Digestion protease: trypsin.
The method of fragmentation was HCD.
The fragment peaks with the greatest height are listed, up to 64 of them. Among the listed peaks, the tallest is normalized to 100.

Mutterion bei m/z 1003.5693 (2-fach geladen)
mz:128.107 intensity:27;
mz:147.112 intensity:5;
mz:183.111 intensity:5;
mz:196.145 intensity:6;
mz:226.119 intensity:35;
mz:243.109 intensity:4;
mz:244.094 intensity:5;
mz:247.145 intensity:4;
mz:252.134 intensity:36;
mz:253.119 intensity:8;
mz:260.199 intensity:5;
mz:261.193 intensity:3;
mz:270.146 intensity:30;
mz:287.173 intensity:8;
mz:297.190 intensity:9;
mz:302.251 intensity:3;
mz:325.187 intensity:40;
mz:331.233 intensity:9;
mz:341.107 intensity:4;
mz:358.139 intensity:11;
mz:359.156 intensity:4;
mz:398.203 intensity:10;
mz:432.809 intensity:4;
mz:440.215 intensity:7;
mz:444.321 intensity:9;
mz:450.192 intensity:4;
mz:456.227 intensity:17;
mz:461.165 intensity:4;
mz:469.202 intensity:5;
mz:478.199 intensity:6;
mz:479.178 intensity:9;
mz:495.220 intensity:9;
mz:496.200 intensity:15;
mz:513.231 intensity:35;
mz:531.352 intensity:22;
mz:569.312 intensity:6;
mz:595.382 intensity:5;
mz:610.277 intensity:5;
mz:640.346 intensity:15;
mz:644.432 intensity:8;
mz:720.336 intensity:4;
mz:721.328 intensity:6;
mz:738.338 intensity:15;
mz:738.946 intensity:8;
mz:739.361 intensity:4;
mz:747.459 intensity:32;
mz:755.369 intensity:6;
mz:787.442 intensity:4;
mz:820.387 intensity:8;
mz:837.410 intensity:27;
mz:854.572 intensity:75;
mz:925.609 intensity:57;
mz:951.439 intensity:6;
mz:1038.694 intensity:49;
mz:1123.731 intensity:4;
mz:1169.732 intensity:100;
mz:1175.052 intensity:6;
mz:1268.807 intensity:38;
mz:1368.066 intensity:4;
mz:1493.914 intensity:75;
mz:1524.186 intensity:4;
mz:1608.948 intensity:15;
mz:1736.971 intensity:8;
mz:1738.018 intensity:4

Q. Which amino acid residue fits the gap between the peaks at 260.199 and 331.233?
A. Peak-to-peak difference 71.034; matches alanine (A), residue mass 71.037.

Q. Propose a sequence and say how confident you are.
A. [Acetyl]-INQDPQVMLAPLISIALK - 0.99

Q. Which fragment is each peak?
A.
- y11+, 1169.732
- y8+, 854.572
- y14+, 1493.914
- y9+, 925.609
- y10+, 1038.694
- PQV internal, 325.187
- y12+, 1268.807
- b2-H2O+, 252.134
- b4+, 513.231
- PQ internal, 226.119
- y14++, 747.459
- b2+, 270.146
- a1+, 128.107
- b7+, 837.410
- y5+, 531.352
- PQVM internal, 456.227
- b4-NH3+, 496.200
- PQVMLA internal, 640.346
- y15+, 1608.948
- b6+, 738.338
- NQD internal, 358.139
- b3+, 398.203
- b4-H2O+, 495.220
- y4+, 444.321
- y3+, 331.233
- b2-NH3+, 253.119
- y14-NH3++, 738.946
- y16+, 1736.971
- b7-NH3+, 820.387
- y6+, 644.432
- DPQV internal, 440.215
- PQVML internal, 569.312
- b6-NH3+, 721.328
- b8-NH3+, 951.439
- QD internal, 244.094
- PLISIA internal, 595.382
- y1+, 147.112
- b5+, 610.277
- QDPQ internal, 469.202
- y2+, 260.199
- b6-H2O+, 720.336
- NQ internal, 243.109